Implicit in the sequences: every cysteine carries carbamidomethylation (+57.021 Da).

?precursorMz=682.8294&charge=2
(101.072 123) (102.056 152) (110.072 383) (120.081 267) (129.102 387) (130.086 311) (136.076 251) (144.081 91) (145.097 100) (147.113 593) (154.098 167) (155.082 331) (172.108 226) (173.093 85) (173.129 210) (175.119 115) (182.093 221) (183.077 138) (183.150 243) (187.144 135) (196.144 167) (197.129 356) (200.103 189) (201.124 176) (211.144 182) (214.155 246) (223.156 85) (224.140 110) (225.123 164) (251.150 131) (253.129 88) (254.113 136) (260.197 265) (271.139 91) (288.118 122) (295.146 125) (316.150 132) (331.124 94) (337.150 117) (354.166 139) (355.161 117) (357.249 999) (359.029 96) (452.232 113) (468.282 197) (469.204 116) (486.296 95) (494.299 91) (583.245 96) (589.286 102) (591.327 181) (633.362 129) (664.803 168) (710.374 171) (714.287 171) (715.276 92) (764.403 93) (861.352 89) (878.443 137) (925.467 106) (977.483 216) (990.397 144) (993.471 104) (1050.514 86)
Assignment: QAATDNMFEPLK
P(correct): 99%
Other possibilities: nothing close
PTMs: none
Molecular formula: C59H93N15O20S
Bond coverage: 10 of 11
Source protein: Dynein axonemal heavy chain 17 (DNAH17, Q9UFH2)
Peaks accounted for: a1 (101.072), Imm-E (102.056), Imm-F (120.081), y1-H2O (129.102), y1-NH3 (130.086), int AT-CO (145.097), y1 (147.113), int AT-H2O (155.082), a2 (172.108), int AT (173.093), b2-H2O (182.093), b2-NH3 (183.077), int PL-CO (183.150), b2 (200.103), int PL (211.144), b3-H2O (253.129), b3-NH3 (254.113), y2 (260.197), b3 (271.139), int ATD (288.118), int TDN (331.124), b4-NH3 (355.161), y3 (357.249), y4-H2O (468.282), b5-H2O (469.204), y4 (486.296), b6-H2O (583.245), y5 (633.362), b7-H2O (714.287), b7-NH3 (715.276), y6 (764.403), b8-H2O (861.352), y7 (878.443), b9-H2O (990.397), y8 (993.471)

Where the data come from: The specimen is from Homo sapiens. Sample conditions: material: ejaculated spermatozoa. Enzymatic digestion was performed using trypsin. Which fragmentation method? HCD.